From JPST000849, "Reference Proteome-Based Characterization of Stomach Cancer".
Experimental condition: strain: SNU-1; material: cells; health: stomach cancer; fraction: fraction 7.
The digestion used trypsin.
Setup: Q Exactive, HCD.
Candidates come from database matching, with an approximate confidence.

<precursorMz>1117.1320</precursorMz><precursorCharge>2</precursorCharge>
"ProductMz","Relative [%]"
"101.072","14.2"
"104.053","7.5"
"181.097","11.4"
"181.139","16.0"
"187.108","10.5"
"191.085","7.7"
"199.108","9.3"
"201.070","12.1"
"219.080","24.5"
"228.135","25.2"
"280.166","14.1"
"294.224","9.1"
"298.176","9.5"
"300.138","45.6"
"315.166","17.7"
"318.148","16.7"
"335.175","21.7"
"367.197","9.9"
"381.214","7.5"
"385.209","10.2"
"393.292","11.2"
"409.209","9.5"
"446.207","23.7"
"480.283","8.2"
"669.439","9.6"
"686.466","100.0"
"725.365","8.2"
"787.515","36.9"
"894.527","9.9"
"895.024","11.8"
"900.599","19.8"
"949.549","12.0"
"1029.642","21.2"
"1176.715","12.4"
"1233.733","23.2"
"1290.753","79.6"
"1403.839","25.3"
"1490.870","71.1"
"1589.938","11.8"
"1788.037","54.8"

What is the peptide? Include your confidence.
MSVQPTVSLGGFEITPPVVLR(+6)
Chance of being right: 0.90
Runners-up: -

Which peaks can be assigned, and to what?
101.072 [Q immonium], 104.053 [M immonium], 181.097 [int PT-H2O], 181.139 [y1], 187.108 [int SV], 191.085 [a2], 199.108 [int PT], 201.070 [b2-H2O], 219.080 [b2], 228.135 [int VQ], 280.166 [int PTV-H2O], 294.224 [y2], 298.176 [int PTV], 300.138 [b3-H2O], 315.166 [int SVQ], 318.148 [b3], 385.209 [int PTVS], 393.292 [y3], 446.207 [b4], 669.439 [y6-NH3], 686.466 [y6], 725.365 [b7-H2O], 787.515 [y7], 894.527 [y17++], 895.024 [y17++ isotope], 900.599 [y8], 949.549 [y18-H2O++], 1029.642 [y9], 1176.715 [y10], 1233.733 [y11], 1290.753 [y12], 1403.839 [y13], 1490.870 [y14], 1589.938 [y15], 1788.037 [y17]